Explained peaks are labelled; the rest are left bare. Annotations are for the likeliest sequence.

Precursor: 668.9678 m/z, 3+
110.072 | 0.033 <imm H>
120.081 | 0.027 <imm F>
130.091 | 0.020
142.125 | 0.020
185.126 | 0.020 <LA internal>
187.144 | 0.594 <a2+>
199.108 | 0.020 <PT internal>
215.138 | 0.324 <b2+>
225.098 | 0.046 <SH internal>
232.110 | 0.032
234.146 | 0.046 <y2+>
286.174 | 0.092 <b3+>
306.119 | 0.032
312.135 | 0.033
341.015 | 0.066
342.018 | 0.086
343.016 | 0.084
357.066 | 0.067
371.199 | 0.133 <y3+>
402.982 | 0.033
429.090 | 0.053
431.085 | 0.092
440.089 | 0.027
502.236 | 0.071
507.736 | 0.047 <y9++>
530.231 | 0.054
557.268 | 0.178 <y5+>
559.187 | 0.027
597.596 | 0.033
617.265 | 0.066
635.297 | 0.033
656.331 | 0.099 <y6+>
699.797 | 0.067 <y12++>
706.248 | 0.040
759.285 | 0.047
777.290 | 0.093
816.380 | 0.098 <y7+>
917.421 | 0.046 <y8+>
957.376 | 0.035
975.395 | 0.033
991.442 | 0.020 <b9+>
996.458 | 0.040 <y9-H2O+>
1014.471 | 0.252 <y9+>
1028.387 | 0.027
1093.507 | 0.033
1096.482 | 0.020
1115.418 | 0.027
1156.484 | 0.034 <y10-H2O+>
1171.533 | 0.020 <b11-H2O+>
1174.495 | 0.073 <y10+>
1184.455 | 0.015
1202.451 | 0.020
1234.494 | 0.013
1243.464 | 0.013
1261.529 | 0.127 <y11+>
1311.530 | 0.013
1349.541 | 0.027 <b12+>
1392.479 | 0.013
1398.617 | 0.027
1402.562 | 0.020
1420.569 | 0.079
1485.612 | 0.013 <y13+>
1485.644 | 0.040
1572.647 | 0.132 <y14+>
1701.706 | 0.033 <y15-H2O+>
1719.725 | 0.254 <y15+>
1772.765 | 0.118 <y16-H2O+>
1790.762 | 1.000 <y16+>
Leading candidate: TLAFSSHSC[+57.0215]PTC[+57.0215]VGEHSK - confident, 99%
Chemical formula: C83H129N25O29S2; Calculated monoisotopic mass: 2003.8829 Da; Precursor error: -0.7 ppm; Bonds covered: 14 of 17; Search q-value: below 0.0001

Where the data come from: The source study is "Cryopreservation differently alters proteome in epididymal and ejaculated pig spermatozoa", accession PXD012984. The sample was taken from Sus scrofa domesticus. Conditions of this sample: material: spermatozoa. The peptides come from proteins digested with trypsin. The spectra were recorded on TripleTOF 5600.